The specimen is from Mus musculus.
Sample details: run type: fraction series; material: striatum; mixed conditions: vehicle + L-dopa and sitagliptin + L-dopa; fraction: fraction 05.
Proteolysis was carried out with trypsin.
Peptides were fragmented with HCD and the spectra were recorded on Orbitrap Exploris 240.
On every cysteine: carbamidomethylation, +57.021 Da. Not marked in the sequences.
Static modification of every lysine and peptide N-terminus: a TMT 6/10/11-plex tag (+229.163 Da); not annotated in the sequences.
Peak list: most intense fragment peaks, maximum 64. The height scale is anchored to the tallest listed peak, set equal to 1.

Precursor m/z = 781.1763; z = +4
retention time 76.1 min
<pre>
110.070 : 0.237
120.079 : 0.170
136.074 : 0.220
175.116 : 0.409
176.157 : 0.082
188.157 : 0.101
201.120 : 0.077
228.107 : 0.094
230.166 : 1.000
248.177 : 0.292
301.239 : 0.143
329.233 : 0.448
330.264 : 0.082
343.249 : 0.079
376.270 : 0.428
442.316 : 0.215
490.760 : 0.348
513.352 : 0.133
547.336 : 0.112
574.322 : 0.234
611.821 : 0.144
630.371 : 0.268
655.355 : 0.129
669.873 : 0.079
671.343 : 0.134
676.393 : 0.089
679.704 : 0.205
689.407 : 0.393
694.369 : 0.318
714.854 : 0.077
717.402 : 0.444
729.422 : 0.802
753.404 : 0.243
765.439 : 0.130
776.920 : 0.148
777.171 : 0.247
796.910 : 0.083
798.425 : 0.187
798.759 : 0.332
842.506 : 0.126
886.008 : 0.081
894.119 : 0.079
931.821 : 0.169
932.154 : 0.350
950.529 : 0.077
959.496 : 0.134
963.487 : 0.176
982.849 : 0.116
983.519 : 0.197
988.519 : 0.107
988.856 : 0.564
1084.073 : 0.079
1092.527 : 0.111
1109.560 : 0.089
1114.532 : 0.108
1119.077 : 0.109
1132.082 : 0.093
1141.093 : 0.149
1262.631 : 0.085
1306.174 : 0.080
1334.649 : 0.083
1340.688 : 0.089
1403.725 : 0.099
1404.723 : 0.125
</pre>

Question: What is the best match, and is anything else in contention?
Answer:
#1 VIATDINESKLQELESYRGIQTR - 99%

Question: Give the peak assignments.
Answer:
136.074: imm. Y
175.116: y_1
230.166: intact tag
301.239: a_1
329.233: b_1
442.316: b_2
490.760: y_8++
513.352: b_3
574.322: y_5
611.821: y_10++
679.704: y_15+++
729.422: b_5
765.439: b_10++
776.920: parent-NH3++++
777.171: parent-NH3++++ iso1
796.910: y_13++
798.425: y_18+++
798.759: y_18+++ iso1
842.506: b_6
886.008: b_12++
931.821: y_22+++
932.154: y_22+++ iso1
950.529: b_13++
963.487: y_8-NH3
1092.527: y_9-NH3
1109.560: y_9
1132.082: y_17-NH3++
1334.649: y_11-NH3
1340.688: y_21++

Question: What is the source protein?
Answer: Dehydrogenase/reductase SDR family member 6 (Bdh2, Q8JZV9), residues 33 to 55.

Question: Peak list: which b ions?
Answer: b1, b2, b3, b5, b6, b10, b12 and b13.

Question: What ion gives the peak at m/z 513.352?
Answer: That's b_3 at m/z 513.352, in other words the first 3 residues (VIA), charge 1+.